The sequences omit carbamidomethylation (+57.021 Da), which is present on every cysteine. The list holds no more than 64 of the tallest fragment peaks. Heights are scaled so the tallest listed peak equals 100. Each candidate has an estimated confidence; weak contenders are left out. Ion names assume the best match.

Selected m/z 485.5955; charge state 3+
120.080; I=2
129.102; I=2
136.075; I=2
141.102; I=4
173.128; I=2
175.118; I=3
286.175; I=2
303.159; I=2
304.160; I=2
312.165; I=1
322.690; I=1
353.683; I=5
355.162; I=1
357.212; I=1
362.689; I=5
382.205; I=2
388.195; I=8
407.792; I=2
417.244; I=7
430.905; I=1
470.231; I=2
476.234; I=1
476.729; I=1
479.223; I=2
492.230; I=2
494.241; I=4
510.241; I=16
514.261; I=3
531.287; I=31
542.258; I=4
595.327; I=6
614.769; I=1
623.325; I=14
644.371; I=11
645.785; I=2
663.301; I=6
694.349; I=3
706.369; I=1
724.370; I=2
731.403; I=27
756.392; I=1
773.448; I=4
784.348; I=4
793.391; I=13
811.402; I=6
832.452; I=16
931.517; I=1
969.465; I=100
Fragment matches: y1 at 175.12, y2 at 304.16, y3 at 417.24, y4 at 531.29, y5 at 644.37, y5 2+ at 322.69, y6 at 731.40, y7 at 832.45, b4 at 510.24, b5 at 623.33, b5 2+ at 312.17, b6 at 724.37, b6 2+ at 362.69, b7 at 811.40, y4-NH3 at 514.26, b4-H2O at 492.23, b5-H2O 2+ at 303.16, b6-H2O at 706.37, b6-H2O 2+ at 353.68, b7-H2O at 793.39, a5 at 595.33
Candidate peptides:
1) RHESLTSLNLER: 99%
Modified residues: none | Chemical formula: C60H103N21O21 | Calculated mass: 1453.7637 Da | Mass error: +0.6 ppm | Matched intensity: 51% | Cleavages seen: 8 of 11 | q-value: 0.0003 | Protein: Protein FAM162A (Fam162a, Q9D6U8) | Protein's organism: Mus musculus

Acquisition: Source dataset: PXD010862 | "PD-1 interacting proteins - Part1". Sampled organism(s): Mus musculus. The sample: material: CD4+ effector T cells; extract: Strep-Tactin affinity purification of PD-1 complexes. Proteins were cut into peptides with trypsin. Acquisition instrument: Orbitrap Fusion Lumos. Note that fragments of known charge are reported as if singly charged.